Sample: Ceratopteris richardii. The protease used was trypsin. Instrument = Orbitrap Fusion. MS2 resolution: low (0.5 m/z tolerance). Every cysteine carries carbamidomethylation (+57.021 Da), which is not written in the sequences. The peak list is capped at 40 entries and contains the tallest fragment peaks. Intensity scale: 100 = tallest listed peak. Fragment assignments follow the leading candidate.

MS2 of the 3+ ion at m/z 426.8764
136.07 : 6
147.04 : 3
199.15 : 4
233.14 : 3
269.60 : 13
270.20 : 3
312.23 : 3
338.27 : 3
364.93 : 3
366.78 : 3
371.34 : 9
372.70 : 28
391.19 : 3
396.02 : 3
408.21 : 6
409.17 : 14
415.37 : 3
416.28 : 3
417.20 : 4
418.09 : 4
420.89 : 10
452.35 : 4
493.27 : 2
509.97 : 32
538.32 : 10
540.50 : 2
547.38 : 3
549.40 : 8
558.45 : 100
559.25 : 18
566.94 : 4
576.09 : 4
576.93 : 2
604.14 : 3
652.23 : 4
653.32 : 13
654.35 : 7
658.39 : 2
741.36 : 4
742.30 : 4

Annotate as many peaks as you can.
147.04: y1+ +K, 538.32: y4+ +PFF, 269.60: y4++, 338.27: y5++ +H, 452.35: y7++ +ID, 509.97: y8++ +D, 558.45: y9++ +P, 372.70: y9+++, 604.14: b5+, 741.36: b6+ +H, 371.34: b6++, 493.27: b8++ +PF, 566.94: b9++ +F, 549.40: y9-H2O++, 233.14: a2+, 420.89: p-H2O+++

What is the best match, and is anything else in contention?
- YPDIDHPFFK	0.99